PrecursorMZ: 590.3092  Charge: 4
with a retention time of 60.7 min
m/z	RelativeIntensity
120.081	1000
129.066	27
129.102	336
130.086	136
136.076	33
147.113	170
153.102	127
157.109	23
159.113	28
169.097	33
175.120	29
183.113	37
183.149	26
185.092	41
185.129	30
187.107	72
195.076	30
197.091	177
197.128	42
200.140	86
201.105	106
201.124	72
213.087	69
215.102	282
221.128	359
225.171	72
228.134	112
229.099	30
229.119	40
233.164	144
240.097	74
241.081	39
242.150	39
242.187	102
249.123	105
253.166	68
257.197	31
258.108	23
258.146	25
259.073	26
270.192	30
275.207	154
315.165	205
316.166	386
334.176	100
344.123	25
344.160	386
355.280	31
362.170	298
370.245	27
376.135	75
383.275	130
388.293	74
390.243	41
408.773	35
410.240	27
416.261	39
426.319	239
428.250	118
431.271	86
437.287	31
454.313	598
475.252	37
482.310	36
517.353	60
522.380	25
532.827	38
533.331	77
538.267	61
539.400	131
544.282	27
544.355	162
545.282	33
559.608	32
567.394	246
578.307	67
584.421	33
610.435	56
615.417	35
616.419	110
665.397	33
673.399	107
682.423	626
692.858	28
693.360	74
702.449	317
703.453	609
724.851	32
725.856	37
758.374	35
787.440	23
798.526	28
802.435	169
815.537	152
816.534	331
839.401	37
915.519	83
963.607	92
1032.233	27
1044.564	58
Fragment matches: b6 = 682.42, b4 = 454.31, y1-18 = 129.10, b5 = 567.39, a4 = 426.32, y1 = 147.11, y6 = 802.44, y4 = 544.36, y1-17 = 130.09, a5 = 539.40, b3 = 383.28, y5 = 673.40, y3 = 431.27, y7 = 915.52, internal-PMM[Oxidation] = 376.14, b2-17 = 253.17, y9-17^2+ = 578.31, y8 = 1044.56, b7^2+ = 390.24, b6-17 = 665.40, y13^3+ = 559.61, y11^2+ = 724.85, a3 = 355.28, b4-17 = 437.29, b2 = 270.19, y11-64^2+ = 692.86, y2-17 = 258.15
Candidates:
  RLLALDPMM[Oxidation]EQEIEEIRQK (0.90)
  RLLALDPM[Oxidation]MEQEIEEIRQK (0.10)
The site of the modification is ambiguous.
PTMs: oxidation on M9
Chemical formula: C100H172N28O33S2
Theoretical neutral mass: 2357.2083 Da
Source protein: Serine/threonine-protein kinase 4 (STK4, Q13043)
Residues: 447-465
Measured neutral mass: 2357.208 Da
Residues the ladder does not order: R1-L2, M9-Q11, R17-Q18

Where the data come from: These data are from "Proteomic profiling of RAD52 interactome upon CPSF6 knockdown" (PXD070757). Sampled organism(s): Homo sapiens. Sample conditions: strain: HEK293T; material: cells; genotype: control shRNA; extract: anti-FLAG immunoprecipitation. The proteins underwent trypsin digestion. Peptides were fragmented with HCD and the spectra were recorded on Q Exactive.